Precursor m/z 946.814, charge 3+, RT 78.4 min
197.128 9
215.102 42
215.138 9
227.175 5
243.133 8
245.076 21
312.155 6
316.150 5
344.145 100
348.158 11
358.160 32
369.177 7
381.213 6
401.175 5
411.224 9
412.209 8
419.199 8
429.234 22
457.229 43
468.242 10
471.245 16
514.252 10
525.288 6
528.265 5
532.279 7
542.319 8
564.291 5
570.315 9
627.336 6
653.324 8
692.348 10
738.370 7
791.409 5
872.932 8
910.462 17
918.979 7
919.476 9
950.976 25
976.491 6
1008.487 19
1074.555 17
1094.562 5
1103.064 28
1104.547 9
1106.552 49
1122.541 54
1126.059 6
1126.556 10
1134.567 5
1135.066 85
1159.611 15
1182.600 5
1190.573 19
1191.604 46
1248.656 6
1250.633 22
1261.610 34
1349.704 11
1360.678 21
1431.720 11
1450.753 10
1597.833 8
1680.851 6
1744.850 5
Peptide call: VDEILGPVN(deam)GVM(ox)FTVKPDTGVNASSFK - 99%
Modifications: deamidation on N9 and oxidation on M12
Chemical formula: C126H200N30O42S
Monoisotopic mass: 2837.4157 Da
Explained intensity: 81%
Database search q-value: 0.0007
Source protein: H/ACA ribonucleoprotein complex subunit (Esi_0112_0078, D8LD14)
Neutral mass: 2837.420 Da
Order taken from the database: V1-D2, P7-V8, G10-V11, P17-D18, T19-V21, N22-A23, S25-K27
Fragment assignments: 197.128 (internal PV), 215.102 (b2), 215.138 (internal EI-CO), 227.175 (internal IL), 243.133 (internal EI), 245.076 (internal DE), 312.155 (internal PVN(deam)), 316.150 (a3), 344.145 (b3), 358.160 (internal DEI), 369.177 (internal GPVN(deam)), 381.213 (y3), 429.234 (a4), 457.229 (b4), 468.242 (y4), 471.245 (internal DEIL), 542.319 (a5), 570.315 (b5), 627.336 (b6), 653.324 (y6), 791.409 (y8-H2O), 872.932 (y16^2), 910.462 (y9), 918.979 (y18-CH4SO^2), 919.476 (y18-CH4SO^2 iso1), 950.976 (y18^2), 976.491 (y19-CH4SO^2), 1008.487 (y19^2), 1074.555 (y21-CH4SO^2), 1094.562 (b11), 1103.064 (y22-CH4SO^2), 1106.552 (y21^2), 1122.541 (y11), 1126.059 (y22-H2O^2), 1126.556 (y22-NH3^2), 1135.066 (y22^2), 1159.611 (y23-CH4SO^2), 1182.600 (y23-H2O^2), 1191.604 (y23^2), 1250.633 (y12), 1349.704 (y13), 1450.753 (y14), 1597.833 (y15), 1680.851 (y16-CH4SO), 1744.850 (y16)

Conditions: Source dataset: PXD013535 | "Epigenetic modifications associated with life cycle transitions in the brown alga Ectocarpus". Origin (species): Ectocarpus siliculosus. Conditions of this sample: strain: Ec32; material: histones from isolated nuclei; extract: acid-extracted histones, SDS-PAGE gel band, protease digest. The proteins had been digested by trypsin. Acquisition details: instrument Q Exactive HF-X, fragmentation HCD.